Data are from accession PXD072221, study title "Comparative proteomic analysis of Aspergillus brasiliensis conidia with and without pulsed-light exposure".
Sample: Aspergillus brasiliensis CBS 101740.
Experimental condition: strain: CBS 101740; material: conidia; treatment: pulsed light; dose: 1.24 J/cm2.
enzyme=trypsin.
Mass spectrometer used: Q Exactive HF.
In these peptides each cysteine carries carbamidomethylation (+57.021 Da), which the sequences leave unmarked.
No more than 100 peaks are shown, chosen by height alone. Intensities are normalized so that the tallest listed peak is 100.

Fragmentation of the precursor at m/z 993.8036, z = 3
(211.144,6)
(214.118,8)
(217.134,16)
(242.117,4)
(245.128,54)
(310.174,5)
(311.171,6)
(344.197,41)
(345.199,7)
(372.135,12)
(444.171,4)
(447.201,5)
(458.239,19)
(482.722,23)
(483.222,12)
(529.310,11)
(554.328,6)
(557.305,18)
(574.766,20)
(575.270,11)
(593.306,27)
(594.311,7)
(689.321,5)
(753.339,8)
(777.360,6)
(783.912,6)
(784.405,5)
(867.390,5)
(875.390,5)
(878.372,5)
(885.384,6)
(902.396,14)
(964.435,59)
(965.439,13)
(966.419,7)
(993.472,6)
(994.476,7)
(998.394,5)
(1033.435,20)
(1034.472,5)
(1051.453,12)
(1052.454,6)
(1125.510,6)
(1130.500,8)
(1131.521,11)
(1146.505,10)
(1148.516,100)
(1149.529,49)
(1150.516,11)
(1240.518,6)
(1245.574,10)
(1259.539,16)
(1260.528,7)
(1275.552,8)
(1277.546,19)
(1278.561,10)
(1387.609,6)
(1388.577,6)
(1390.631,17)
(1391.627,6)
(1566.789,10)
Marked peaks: y9 at 1148.516, y7 at 964.435, int. PF at 245.128, y9 13C at 1149.529, int. VPF at 344.197, y4 at 593.306, y7^2+ at 482.722, y9^2+ at 574.766, y8-H2O at 1033.435, y10 at 1277.546, b4 at 458.239, b5 at 557.305, y11 at 1390.631, int. PF-CO at 217.134, y10-H2O at 1259.539, y7 13C at 965.439, y7^2+ 13C at 483.222, y8 at 1051.453, int. PNC at 372.135, a5 at 529.310, y9^2+ 13C at 575.270, b2 at 214.118, y9-H2O at 1130.500, y5 at 753.339, int. VPF 13C at 345.199, y4 13C at 594.311, y11 13C at 1391.627, y8 13C at 1052.454, int. PI at 211.144, int. PFVPI at 554.328, b3 at 311.171, y2 at 310.174, y6 at 867.390, int. PWY at 447.201, int. CPW at 444.171
Proposed peptide: NVPFVPISGFNGDNMLEPSPNCPWYK, very likely
Monoisotopic mass: 2978.3731 Da; Protein match: Elongation factor 1-alpha (ASPBRDRAFT_180763, A0A1L9UG37); Species: Aspergillus brasiliensis; Residues whose order the peaks leave open: N1-V2, P6-M15, P23-W24, Y25-K26